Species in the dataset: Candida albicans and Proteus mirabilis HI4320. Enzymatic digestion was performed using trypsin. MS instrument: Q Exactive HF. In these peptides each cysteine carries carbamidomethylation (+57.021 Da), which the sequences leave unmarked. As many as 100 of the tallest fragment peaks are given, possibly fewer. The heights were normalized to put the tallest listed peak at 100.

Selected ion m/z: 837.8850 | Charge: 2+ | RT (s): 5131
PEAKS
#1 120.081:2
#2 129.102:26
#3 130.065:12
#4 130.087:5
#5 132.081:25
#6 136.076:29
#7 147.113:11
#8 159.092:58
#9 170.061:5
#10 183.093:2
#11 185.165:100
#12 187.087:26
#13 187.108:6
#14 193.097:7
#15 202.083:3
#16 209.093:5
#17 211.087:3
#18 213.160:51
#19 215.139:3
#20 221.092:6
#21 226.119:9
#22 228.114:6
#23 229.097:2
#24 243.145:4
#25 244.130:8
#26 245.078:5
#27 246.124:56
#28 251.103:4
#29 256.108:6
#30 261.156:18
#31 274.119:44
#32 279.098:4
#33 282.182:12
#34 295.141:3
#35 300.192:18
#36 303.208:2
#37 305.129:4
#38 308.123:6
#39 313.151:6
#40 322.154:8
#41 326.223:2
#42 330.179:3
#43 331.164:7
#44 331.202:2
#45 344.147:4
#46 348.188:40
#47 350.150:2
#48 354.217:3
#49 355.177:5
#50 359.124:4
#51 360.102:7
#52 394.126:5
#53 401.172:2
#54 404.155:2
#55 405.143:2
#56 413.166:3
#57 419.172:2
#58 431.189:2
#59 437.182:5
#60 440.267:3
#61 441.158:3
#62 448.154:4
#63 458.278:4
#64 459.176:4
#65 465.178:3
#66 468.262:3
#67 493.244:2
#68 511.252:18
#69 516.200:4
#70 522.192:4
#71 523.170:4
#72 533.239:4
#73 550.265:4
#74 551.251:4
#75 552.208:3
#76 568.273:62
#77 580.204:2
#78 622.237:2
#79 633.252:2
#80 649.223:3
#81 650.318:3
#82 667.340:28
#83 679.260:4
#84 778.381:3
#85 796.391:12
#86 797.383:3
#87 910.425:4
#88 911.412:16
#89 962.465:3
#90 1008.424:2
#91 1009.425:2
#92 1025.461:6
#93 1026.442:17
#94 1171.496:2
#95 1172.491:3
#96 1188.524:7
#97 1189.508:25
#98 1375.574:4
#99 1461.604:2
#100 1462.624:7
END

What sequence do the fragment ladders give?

From precursor m/z 837.8850 and charge 2+, the neutral mass comes to 1673.755 Da.

y ions read from the C-terminal end; the starting point is water plus a proton (19.018):
y1 147.113: +128.095 = K
y2 261.156: +114.043 = N
y3 348.188: +87.032 = S
y4 511.252: +163.064 = Y
y5 568.273: +57.021 = G
y6 667.340: +99.067 = V
y7 796.391: +129.051 = E
y8 911.412: +115.021 = tentatively D
y9 1026.442: +115.030 = D
y10 1189.508: +163.066 = Y
y11 1375.574: +186.066 = W
y12 1462.624: +87.050 = S
What remains between the final y ion and the whole peptide (MH+)? 212.14 = maybe L/I + V; order not shown

Take a proton (1.007) as the start and read the b series from the N-terminus:
b2 213.160: +212.153 = maybe L/I + V; order not shown
b3 300.192: +87.032 = S
b(n) 1008.424: +708.232 = an unread stretch

These steps get as far as <212.153>SWYD<115.021>EVGYSNK, leaving the gaps open.

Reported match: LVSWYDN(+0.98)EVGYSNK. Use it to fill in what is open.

212.153 = LV (calculated 212.152)
115.021 = N(+0.98) (calculated 115.027)
Total: 1673.757 Da calculated, 1673.755 Da from the precursor.

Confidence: confident
Annotation: 185.165 (a(2)); 568.273 (y(5)); 159.092 (W immonium); 246.124 (internal-SW-CO); 213.160 (b(2)); 274.119 (internal-SW); 348.188 (y(3)); 136.076 (Y immonium); 667.340 (y(6)); 129.102 (y(1)-H2O); 1189.508 (y(10)); 261.156 (y(2)); 511.252 (y(4)); 300.192 (b(3)); 1026.442 (y(9)); 911.412 (y(8)); 282.182 (b(3)-H2O); 796.391 (y(7)); 147.113 (y(1)); 244.130 (y(2)-NH3); 322.154 (internal-WY-CO); 1462.624 (y(12)); 360.102 (internal-DN(+0.98)E); 193.097 (internal-GY-CO); 331.164 (y(3)-NH3); 221.092 (internal-GY); 256.108 (internal-SW-H2O); 308.123 (internal-GYS); 187.108 (internal-VS); 437.182 (internal-SWY); 245.078 (internal-N(+0.98)E); 130.087 (y(1)-NH3); 394.126 (internal-YDN(+0.98)); 523.170 (internal-YDN(+0.98)E); 1375.574 (y(11)); 279.098 (internal-YD); 459.176 (internal-DN(+0.98)EV); 550.265 (y(5)-H2O); 344.147 (internal-N(+0.98)EV); 251.103 (internal-YS); 243.145 (y(2)-H2O); 551.251 (y(5)-NH3); 465.178 (internal-WYD); 552.208 (internal-SWYD); 468.262 (b(4)-H2O); 202.083 (internal-SN); 650.318 (y(6)-NH3); 1172.491 (y(10)-NH3); 778.381 (y(7)-H2O); 330.179 (y(3)-H2O); 419.172 (internal-SWY-H2O); 580.204 (internal-WYDN(+0.98)); 1171.496 (y(10)-H2O); 1009.425 (y(9)-NH3); 350.150 (internal-WY); 493.244 (y(4)-H2O); 1008.424 (b(8))